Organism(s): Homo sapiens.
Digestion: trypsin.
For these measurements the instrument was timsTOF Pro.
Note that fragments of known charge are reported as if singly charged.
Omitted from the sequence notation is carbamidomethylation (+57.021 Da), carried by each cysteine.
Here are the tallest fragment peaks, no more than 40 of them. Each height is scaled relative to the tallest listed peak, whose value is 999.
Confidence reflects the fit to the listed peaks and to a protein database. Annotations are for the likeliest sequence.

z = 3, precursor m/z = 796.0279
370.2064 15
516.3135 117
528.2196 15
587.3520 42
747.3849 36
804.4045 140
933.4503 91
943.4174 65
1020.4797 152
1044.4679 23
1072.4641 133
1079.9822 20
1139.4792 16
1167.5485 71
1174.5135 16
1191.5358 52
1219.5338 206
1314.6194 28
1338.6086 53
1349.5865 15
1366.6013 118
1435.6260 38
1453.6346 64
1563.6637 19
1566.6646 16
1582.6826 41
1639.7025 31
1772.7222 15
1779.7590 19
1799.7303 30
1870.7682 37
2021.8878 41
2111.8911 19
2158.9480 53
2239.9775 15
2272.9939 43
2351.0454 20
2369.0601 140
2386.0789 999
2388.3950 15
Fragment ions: 516.3135 [y5], 587.3520 [y6], 747.3849 [y7], 804.4045 [y8], 933.4503 [y9], 1020.4797 [y10], 1167.5485 [y11], 1314.6194 [y12], 2021.8878 [y17], 2158.9480 [y18], 1079.9822 [y18++], 2272.9939 [y19], 943.4174 [b7], 1072.4641 [b8], 1219.5338 [b9], 1366.6013 [b10], 1453.6346 [b11], 1582.6826 [b12], 1639.7025 [b13], 1799.7303 [b14], 1870.7682 [b15], 2111.8911 [b18], 2239.9775 [b19], 528.2196 [b8-NH3++], 1349.5865 [b10-NH3], 1435.6260 [b11-H2O], 1044.4679 [a8], 1191.5358 [a9], 1338.6086 [a10], 2386.0789 [p], 370.2064 [internal PGSK]
Proposed peptide: INHCRFDEFFSEGCAPGSKK
How sure: 99%
Modified residues: only the fixed ones | Chemical formula: C103H152N30O32S2 | Error: -0.5 ppm | Bond coverage: 14 of 19 | Source protein: Serotransferrin (TF, P02787) | Residues: 490-509 | Protein's organism: Homo sapiens | Precursor neutral mass: 2385.062 Da | Residues whose order the peaks leave open: C4-D7, P16-S18